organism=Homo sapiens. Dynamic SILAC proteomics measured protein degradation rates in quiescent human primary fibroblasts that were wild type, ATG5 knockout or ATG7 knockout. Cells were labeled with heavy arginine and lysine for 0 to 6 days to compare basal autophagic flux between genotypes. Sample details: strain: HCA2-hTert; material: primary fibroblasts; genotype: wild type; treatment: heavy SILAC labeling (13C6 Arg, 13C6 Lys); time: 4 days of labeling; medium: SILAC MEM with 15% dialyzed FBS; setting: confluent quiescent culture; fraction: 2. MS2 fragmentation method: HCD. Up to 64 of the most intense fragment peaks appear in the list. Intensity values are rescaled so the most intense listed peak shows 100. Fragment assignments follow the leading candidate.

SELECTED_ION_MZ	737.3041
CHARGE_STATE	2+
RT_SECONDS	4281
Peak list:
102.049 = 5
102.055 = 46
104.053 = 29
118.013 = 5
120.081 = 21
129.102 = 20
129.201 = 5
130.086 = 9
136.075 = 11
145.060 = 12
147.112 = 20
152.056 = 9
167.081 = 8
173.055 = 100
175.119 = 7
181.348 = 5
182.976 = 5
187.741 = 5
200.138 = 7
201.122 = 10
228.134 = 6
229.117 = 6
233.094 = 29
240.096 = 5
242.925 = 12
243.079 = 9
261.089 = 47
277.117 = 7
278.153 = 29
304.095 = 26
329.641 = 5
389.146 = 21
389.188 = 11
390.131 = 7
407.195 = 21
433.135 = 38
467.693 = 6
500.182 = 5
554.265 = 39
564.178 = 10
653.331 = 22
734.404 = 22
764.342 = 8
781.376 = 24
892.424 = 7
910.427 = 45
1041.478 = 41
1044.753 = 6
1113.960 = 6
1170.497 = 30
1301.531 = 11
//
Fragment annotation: 147.112 is y1 +K, 278.153 is y2 +M, 407.195 is y3 +E, 554.265 is y4 +F, 653.331 is y5 +V, 781.376 is y6 +Q, 910.427 is y7 +E, 1041.478 is y8 +M, 1170.497 is y9 +E, 173.055 is b1 +(carb)-E, 304.095 is b2 +M, 433.135 is b3 +E, 564.178 is b4 +M, 129.102 is y1-H2O, 130.086 is y1-NH3, 389.188 is y3-H2O, 892.424 is y7-H2O, 145.060 is a1, 200.138 is internal-QV-CO, 228.134 is internal-QV, 233.094 is internal-ME-CO, 243.079 is internal-ME-H2O, 261.089 is internal-ME, 277.117 is internal-FE, 389.146 is internal-MEQ, 390.131 is internal-EME, 102.055 is imm. E, 104.053 is imm. M, 120.081 is imm. F
Putative peptide: (carb)-EMEMEQVFEMK - confident
PTMs: carbamylation on the N-terminus
Molecular formula: C61H96N14O22S3
Protein: Septin-7 (SEPTIN7, Q16181)
Position in protein: 354-364
Organism: Homo sapiens
Observed mass: 1472.594 Da